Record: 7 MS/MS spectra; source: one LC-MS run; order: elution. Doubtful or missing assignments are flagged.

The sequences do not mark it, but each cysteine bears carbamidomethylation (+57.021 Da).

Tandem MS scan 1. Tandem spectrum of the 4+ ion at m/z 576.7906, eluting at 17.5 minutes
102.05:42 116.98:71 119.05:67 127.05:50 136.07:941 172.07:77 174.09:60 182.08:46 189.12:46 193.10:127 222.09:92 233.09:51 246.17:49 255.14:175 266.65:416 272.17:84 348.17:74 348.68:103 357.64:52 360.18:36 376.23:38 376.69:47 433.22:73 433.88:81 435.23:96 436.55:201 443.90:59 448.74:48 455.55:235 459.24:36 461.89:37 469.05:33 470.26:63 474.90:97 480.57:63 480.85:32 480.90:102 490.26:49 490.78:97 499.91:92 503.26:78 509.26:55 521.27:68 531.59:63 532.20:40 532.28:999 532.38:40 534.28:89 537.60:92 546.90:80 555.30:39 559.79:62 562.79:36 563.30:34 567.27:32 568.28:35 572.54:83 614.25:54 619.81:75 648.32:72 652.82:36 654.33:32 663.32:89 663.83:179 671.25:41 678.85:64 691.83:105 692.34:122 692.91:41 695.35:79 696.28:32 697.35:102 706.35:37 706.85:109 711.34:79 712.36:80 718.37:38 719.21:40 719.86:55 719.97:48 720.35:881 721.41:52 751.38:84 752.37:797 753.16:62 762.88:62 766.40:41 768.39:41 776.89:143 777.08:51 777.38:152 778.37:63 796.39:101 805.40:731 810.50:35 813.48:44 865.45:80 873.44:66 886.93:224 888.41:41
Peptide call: unassigned

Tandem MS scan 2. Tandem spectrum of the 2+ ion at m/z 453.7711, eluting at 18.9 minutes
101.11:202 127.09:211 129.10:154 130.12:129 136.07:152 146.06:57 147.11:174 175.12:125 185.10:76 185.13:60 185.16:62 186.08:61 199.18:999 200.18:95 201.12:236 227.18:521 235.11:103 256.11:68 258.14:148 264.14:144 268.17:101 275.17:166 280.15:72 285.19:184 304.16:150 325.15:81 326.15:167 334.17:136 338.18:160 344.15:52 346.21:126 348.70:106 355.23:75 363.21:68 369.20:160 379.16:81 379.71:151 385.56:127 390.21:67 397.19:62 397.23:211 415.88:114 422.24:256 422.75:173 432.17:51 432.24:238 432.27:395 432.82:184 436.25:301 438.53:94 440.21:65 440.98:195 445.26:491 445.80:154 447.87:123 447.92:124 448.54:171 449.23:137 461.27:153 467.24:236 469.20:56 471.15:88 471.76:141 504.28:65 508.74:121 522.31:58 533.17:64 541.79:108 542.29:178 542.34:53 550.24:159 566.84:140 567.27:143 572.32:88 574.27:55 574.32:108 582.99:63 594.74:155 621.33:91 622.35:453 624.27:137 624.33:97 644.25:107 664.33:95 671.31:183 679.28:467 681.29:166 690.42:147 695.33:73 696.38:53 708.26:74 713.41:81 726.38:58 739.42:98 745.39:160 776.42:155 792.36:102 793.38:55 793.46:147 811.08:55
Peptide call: LK[Carbamyl]TVFQK
ID confidence: 0.90
Next best: none
Calculated monoisotopic mass: 905.5335 Da; Backbone bonds with an ion: 5 of 6; Protein match: Acetyl-CoA acetyltransferase, mitochondrial (ACAT1, P24752); Organism: Homo sapiens
Assigned peaks:
- y1, 147.11
- y2, 275.17
- y3, 422.24
- y5, 622.35
- y6, 793.46
- y6(2+), 397.23
- b2, 285.19
- y2-17, 258.14
- y4-17, 504.28
- y6-17, 776.42
- b2-17, 268.17
- precursor-17(2+), 445.26
- immonium K, 101.11

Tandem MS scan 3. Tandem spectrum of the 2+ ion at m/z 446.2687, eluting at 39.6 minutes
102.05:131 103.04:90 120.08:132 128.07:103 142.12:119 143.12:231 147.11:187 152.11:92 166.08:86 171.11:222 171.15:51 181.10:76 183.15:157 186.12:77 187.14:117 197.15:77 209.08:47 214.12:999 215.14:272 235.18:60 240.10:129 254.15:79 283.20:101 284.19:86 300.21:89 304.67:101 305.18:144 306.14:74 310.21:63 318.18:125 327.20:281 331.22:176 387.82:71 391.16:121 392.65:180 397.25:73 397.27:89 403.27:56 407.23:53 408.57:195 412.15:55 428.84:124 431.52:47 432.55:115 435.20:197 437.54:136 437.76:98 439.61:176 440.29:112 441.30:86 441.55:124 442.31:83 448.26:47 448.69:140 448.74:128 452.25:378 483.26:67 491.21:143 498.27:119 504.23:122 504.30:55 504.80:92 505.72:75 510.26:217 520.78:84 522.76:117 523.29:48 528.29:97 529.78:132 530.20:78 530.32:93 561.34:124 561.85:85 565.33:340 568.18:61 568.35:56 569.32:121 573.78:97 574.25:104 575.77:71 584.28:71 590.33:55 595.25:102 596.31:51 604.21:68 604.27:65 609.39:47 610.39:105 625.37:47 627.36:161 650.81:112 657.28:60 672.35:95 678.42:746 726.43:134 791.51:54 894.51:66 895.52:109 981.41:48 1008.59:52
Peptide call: [Carbamyl]-GILLFGTK
ID confidence: 0.85
Next best: none
Calculated monoisotopic mass: 890.5226 Da; Backbone bonds with an ion: 6 of 7; Protein match: Very long-chain specific acyl-CoA dehydrogenase, mitochondrial (ACADVL, P49748); Organism: Homo sapiens
Assigned peaks:
- y1, 147.11
- y3, 305.18
- y4, 452.25
- y5, 565.33
- y6, 678.42
- y7, 791.51
- b2, 214.12
- b3, 327.20
- b4, 440.29
- a2, 186.12
- internal FGT, 306.14
- internal LFG, 318.18
- immonium F, 120.08

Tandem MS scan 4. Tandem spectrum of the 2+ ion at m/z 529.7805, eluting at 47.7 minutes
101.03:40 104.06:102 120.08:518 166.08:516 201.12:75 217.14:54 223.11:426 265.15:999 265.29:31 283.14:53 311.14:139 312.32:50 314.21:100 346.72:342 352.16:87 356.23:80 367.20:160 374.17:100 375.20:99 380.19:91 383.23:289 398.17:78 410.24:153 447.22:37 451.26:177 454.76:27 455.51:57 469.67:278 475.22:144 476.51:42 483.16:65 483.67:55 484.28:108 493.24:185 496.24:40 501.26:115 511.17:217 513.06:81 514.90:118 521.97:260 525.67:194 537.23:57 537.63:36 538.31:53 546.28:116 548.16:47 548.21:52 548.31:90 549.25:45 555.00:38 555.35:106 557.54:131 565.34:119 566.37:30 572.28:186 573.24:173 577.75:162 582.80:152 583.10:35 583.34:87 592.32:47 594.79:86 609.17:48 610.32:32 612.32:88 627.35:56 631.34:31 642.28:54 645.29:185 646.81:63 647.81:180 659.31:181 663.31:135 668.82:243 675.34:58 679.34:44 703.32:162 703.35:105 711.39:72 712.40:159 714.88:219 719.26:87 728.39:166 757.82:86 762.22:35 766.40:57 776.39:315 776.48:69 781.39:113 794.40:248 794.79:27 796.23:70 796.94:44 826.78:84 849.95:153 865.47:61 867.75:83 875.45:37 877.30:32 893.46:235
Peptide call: YFSLPSVVF
ID confidence: 0.98
Next best: none
Calculated monoisotopic mass: 1057.5484 Da; Backbone bonds with an ion: 6 of 8
Assigned peaks:
- y1, 166.08
- y2, 265.15
- y4, 451.26
- y5, 548.31
- b2, 311.14
- b3, 398.17
- b7, 794.40
- b8, 893.46
- b4-18, 493.24
- b7-18, 776.39
- b8-18, 875.45
- a2, 283.14
- internal PSVV, 383.23
- immonium F, 120.08

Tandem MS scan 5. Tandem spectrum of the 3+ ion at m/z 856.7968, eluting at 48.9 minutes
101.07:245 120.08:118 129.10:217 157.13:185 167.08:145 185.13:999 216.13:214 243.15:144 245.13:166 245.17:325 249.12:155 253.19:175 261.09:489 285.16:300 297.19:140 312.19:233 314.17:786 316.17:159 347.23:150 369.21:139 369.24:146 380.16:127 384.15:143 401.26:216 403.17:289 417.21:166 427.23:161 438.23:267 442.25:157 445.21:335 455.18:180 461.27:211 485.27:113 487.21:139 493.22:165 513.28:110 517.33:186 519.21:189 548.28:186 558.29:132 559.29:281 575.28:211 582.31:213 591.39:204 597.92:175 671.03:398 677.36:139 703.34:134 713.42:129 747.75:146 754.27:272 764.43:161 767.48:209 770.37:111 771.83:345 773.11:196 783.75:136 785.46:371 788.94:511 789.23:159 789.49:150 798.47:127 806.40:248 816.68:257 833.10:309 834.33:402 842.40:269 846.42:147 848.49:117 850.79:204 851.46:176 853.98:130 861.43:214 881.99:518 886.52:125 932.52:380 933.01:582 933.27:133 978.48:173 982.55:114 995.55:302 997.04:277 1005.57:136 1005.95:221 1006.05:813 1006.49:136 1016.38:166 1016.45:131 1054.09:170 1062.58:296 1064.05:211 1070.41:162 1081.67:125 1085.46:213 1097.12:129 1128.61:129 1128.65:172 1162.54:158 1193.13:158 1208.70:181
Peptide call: ALEMLFTGEPISAQEALLHGLLSK
ID confidence: 0.90
Next best: none
Calculated monoisotopic mass: 2567.3669 Da; Backbone bonds with an ion: 11 of 23; Protein match: Enoyl-CoA hydratase domain-containing protein 3, mitochondrial (ECHDC3, Q96DC8); Organism: Homo sapiens
Assigned peaks:
- y3, 347.23
- y5, 517.33
- y7, 767.48
- y11, 1208.70
- y15(2+), 788.94
- y17(2+), 881.99
- y18(2+), 932.52
- y19(2+), 1006.05
- y20(2+), 1062.58
- b2, 185.13
- b3, 314.17
- b4, 445.21
- b5, 558.29
- b7, 806.40
- y1-18, 129.10
- y19-18(2+), 997.04
- y20-17(2+), 1054.09
- a2, 157.13
- a4, 417.21
- precursor-18(3+), 850.79
- immonium Q, 101.07
- immonium F, 120.08

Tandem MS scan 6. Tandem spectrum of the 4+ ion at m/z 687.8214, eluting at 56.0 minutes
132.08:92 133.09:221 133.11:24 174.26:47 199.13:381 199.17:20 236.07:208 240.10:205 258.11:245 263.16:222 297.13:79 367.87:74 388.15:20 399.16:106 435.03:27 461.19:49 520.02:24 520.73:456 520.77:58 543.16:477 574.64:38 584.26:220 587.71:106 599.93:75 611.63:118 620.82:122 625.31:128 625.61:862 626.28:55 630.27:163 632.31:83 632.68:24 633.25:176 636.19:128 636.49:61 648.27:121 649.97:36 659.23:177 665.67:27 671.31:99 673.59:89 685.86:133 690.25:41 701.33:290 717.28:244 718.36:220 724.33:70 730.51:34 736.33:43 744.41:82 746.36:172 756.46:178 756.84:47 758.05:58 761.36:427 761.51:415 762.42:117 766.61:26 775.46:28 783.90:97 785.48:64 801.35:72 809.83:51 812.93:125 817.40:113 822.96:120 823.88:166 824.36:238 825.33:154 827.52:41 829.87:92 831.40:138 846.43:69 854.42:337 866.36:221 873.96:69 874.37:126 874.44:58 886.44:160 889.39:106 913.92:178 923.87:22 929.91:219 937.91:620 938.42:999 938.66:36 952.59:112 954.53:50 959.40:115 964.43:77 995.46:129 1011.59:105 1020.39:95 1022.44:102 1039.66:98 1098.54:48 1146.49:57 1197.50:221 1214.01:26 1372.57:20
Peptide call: unknown

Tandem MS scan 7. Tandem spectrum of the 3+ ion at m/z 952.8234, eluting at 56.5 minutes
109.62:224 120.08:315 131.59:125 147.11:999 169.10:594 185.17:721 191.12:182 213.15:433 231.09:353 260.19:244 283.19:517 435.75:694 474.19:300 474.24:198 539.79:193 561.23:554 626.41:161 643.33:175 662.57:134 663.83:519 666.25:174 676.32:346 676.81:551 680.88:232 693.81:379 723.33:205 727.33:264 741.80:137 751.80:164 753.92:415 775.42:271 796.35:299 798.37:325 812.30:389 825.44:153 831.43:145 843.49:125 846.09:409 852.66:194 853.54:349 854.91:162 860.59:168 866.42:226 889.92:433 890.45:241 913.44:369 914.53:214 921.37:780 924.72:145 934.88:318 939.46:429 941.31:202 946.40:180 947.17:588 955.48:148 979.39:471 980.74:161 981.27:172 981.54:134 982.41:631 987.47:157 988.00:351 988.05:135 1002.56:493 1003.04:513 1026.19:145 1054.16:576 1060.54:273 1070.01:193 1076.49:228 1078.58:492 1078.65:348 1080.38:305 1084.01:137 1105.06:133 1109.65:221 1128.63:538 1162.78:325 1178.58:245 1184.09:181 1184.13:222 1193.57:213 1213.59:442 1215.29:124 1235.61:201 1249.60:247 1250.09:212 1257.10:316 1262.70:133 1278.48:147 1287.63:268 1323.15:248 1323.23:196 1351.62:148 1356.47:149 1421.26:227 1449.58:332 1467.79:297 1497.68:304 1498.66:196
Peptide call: IVAFADAAVEPIDFPIAPVYAASMVLK with a calcium ion in place of two protons (+37.947 Da) (unlocalised)
ID confidence: 0.30
Next best: none
Assigned peaks:
- y1, 147.11
- y2, 260.19
- y9, 981.54
- y10, 1078.58
- y10(2+), 539.79
- y12, 1262.70
- y14(2+), 753.92
- y23(2+), 1213.59
- b2, 213.15
- b12, 1235.61
- b14, 1497.68
- a2, 185.17
- immonium F, 120.08

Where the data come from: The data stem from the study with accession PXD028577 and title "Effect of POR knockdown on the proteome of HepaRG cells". Taxon: Homo sapiens. Proteomic effects of CRISPR/Cas9-mediated POR knockdown in the human hepatic cell line HepaRG were studied. Two independent POR knockdown lines were compared with a vector control line using label-free LC-MS/MS, with three biological replicates each. Recorded for this sample: strain: HepaRG; material: differentiated HepaRG cells; genotype: vector control. The digestion used trypsin. Recorded on 6550 iFunnel Q-TOF LC/MS.